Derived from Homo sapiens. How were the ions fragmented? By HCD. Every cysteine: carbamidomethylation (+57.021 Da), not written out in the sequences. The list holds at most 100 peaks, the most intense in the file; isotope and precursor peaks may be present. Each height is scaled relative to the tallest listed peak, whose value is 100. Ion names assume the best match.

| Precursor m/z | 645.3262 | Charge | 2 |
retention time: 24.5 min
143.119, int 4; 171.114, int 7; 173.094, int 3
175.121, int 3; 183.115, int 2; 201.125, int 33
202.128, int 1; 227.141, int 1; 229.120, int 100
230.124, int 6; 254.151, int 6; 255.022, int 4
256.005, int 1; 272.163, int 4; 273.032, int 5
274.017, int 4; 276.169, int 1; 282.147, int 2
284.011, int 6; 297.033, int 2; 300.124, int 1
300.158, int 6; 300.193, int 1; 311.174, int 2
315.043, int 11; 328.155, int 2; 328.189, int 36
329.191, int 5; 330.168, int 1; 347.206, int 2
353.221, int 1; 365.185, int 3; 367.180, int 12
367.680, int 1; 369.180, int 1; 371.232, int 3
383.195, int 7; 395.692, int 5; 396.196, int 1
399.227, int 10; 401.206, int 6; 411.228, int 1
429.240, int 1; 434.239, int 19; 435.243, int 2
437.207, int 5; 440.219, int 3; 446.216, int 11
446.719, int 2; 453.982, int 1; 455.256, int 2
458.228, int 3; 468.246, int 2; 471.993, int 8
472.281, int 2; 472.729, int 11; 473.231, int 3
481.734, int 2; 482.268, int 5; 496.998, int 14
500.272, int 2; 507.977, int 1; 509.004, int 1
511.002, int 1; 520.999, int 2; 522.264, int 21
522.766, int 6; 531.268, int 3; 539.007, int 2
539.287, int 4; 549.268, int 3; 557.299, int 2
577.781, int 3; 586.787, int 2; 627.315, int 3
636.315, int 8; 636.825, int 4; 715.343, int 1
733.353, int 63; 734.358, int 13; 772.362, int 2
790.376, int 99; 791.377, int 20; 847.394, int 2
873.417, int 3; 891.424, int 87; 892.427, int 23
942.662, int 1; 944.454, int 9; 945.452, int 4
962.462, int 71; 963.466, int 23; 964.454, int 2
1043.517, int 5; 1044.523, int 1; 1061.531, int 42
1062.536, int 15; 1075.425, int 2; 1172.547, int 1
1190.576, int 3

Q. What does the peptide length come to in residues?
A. Residue count: 13.

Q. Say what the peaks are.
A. y1 (175.121), y2 (276.169), y3 (347.206), y4 (434.239), y5 (549.268), y7 (733.353), y7++ (367.180), y8 (790.376), y8++ (395.692), y9 (891.424), y9++ (446.216), y10 (962.462), y10++ (481.734), y11 (1061.531), y11++ (531.268), y12 (1190.576), b2 (229.120), b3 (328.189), b4 (399.227), b5 (500.272), b6 (557.299), y7-H2O (715.343), y8-H2O (772.362), y9-H2O (873.417), y9-H2O++ (437.207), y10-H2O (944.454), y10-H2O++ (472.729), y11-H2O (1043.517), y11-H2O++ (522.264), y12-H2O++ (586.787), b5-H2O (482.268), b6-H2O (539.287), a2 (201.125), a3 (300.193), a4 (371.232), a5 (472.281), p-H2O++ (636.315), internal VA-CO (143.119), internal VA (171.114), internal AT (173.094), internal VAT-H2O (254.151), internal VAT (272.163), internal EVA-H2O (282.147), internal PSD (300.124), internal EVA (300.158), internal EVAT (401.206), a2 isotope (202.128), b2 isotope (230.124), b3 isotope (329.191), y7++ isotope (367.680), y8++ isotope (396.196), y4 isotope (435.243), y9++ isotope (446.719), y10-H2O++ isotope (473.231), y11-H2O++ isotope (522.766), y7 isotope (734.358), y8 isotope (791.377), y9 isotope (892.427), y10-H2O isotope (945.452), y10 isotope (963.466), y11-H2O isotope (1044.523), y11 isotope (1062.536)

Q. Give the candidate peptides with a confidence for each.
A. {"VEVATGPSDSATR": "99%"}

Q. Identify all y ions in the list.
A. y1, y2, y3, y4, y5, y7, y8, y9, y10, y11 and y12.

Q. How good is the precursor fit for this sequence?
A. Taking 645.3202 as the calculated m/z, the error equals +9.3 ppm.

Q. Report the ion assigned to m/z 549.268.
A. The peak at m/z 549.268 comes from y5, that is, the last 5 residues (DSATR), charge 1+.